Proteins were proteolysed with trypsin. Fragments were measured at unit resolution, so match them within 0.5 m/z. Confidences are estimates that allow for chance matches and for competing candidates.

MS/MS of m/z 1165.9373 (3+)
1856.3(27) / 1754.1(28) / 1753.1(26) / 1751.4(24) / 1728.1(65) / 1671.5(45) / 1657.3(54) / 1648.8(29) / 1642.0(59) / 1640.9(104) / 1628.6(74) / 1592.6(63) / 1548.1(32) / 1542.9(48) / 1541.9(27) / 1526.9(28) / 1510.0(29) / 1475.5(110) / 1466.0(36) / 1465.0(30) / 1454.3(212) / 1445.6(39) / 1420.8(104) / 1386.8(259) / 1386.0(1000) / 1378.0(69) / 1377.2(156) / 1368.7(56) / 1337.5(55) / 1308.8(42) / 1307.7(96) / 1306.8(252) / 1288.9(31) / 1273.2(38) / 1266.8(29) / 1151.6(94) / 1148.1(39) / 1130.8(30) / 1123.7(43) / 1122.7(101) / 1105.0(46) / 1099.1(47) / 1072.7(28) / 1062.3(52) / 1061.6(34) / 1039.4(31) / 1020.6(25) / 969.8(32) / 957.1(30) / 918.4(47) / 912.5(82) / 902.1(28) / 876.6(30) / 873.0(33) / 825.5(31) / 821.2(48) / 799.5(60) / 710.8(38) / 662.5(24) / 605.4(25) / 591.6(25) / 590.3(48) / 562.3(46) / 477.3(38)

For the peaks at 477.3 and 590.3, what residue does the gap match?
The difference is 113.0, which corresponds to leucine or isoleucine (L/I), residue mass 113.1.

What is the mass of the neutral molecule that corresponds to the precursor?
The neutral mass is 3494.790 Da, from (m/z − 1.00728) × 3.

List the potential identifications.
ALEYLK(+8)PGASITTTSSVQGYNPSPILHDYAASK(+8)
Conf.: 0.99
Not ruled out: none

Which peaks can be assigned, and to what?
1386.0,y27++
1306.8,y12
1475.5,b28++
1420.8,y13
1640.9,y15
1122.7,y10 or y21++
1307.7,y12 iso1
1151.6,b11
912.5,y8
1728.1,b17
799.5,y7
1642.0,y15 iso1
1337.5,y26++
821.2,y15++
590.3,b5
1671.5,b32++
477.3,b4
1273.2,y24++
957.1,b19++
1541.9,b15
605.4,y11++
1020.6,b10-H2O
662.5,y6

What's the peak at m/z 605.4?
m/z 605.4: y11++, the last 11 residues (SPILHDYAASK), charge 2+.